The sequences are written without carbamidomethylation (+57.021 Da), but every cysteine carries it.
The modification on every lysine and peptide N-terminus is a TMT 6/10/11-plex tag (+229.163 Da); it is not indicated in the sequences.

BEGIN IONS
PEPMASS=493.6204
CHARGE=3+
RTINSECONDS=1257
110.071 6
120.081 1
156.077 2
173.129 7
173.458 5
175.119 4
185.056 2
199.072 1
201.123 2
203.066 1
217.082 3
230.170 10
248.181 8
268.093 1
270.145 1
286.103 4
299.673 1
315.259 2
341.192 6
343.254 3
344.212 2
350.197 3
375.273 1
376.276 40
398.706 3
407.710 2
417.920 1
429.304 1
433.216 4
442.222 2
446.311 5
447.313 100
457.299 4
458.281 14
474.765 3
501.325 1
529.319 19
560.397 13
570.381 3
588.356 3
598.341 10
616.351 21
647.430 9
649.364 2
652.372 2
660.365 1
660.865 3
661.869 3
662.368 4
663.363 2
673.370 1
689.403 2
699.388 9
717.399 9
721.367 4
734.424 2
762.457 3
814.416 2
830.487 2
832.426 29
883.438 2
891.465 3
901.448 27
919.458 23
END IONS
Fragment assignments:
int. SL-CO	173.129
int. DS-H2O	185.056
int. TD-H2O	199.072
int. SL	201.123
int. DS	203.066
int. TD	217.082
whole tag	230.170
a1	315.259
b1	343.254
y1	376.276
y2-H2O	429.304
y2	447.313
b2	458.281
a3	501.325
b3	529.319
y3	560.397
a4	588.356
b4-H2O	598.341
b4	616.351
y4	647.430
a5	689.403
b5-H2O	699.388
b5	717.399
y5	762.457
b6-H2O	814.416
b6	832.426
a7	891.465
b7-H2O	901.448
b7	919.458
Call: IN(deam)ASTDSLAK
Confidence in the match: near certain, 99%
Modified residues: deamidation on N2; Elemental formula: C58[13C]8H113N13[15N]2O22; Theoretical neutral mass: 1477.8394 Da; Precursor error: +0.0 ppm; Share of listed intensity explained: 78%; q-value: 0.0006; Source protein: A-kinase anchor protein 4 (AKAP4, Q5JQC9); Protein positions: 533-542; Residues the ladder does not order: none

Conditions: Sample from Homo sapiens. The sample: material: sperm from semen; clinical group: normal. Proteolytic enzyme: trypsin. Fragment spectra were generated by HCD and measured on Orbitrap Fusion.